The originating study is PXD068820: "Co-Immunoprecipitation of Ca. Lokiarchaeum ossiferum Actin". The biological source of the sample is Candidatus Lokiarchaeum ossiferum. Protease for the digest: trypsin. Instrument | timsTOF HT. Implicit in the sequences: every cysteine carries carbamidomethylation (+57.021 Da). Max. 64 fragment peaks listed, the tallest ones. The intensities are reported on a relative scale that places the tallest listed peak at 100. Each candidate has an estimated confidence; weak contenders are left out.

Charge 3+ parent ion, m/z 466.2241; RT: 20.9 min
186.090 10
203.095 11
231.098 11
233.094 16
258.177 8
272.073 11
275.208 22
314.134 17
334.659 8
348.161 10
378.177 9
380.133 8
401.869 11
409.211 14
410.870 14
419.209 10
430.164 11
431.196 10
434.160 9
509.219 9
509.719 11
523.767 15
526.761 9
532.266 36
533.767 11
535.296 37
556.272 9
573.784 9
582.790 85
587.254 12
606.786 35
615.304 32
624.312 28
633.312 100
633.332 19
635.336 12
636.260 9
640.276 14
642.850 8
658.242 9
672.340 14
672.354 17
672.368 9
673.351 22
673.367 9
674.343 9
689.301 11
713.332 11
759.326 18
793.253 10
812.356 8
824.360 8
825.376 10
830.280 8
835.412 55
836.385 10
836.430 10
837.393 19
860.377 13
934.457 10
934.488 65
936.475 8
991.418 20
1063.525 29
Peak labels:
- y2, 275.208
- y4, 535.296
- y5, 672.354
- y6, 835.412
- y7, 934.488
- y8, 1063.525
- y8++, 532.266
- y9++, 582.790
- y10++, 633.312
- b2, 233.094
- b8, 991.418
- y9-H2O++, 573.784
- y10-H2O++, 624.312
- int. TE, 231.098
Putative peptide: MTTEVYHEMKK - near certain
Modifications: none
Formula: C60H97N15O19S2
Mass error: -1.6 ppm
Matched intensity: 47%
Bonds covered: 9 of 10
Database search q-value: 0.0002
Protein match: Enolase (eno, A0ABY6HQ76)
Residues: 187-197
Observed mass: 1395.650 Da
Order not shown by the fragments: none